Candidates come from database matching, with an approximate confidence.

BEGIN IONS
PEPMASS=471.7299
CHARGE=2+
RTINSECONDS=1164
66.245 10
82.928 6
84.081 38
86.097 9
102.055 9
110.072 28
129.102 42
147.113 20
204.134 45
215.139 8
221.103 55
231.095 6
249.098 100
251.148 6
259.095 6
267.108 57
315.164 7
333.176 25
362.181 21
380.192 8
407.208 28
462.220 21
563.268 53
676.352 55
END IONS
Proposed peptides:
- EHLTEEGK (prob. 0.99)
Mods: none; Chemical formula: C39H63N11O16; Matched intensity: 88%; Bonds covered: 7 of 7; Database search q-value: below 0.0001; Protein match: Phospholipid-transporting ATPase DNF1 (DNF1, P32660); Location: 316-323; Taxon: Saccharomyces cerevisiae; Measured neutral mass: 941.445 Da; Residues whose order the peaks leave open: none
Assignments: immonium K-NH3 84.081, immonium L/I 86.097, a1 102.055, immonium H 110.072, y1-H2O 129.102, y1 147.113, y2 204.134, internal-LT 215.139, internal-TE 231.095, b2-H2O 249.098, internal-HL 251.148, b2 267.108, y3-H2O 315.164, y3 333.176, b3-H2O 362.181, b3 380.192, y7++ 407.208, y4 462.220, y5 563.268, y6 676.352

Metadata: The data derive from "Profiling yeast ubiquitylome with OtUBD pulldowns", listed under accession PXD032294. Sample organism: Saccharomyces cerevisiae. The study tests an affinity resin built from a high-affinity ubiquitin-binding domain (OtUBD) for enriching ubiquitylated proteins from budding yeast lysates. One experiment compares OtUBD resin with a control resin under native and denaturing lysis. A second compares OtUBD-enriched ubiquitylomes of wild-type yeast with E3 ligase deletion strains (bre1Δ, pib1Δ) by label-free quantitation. Experimental condition: material: whole cell lysate, affinity pulldown eluate; medium: YPD; time: mid-exponential phase. For digestion, trypsin was used. Spectra from Q Exactive.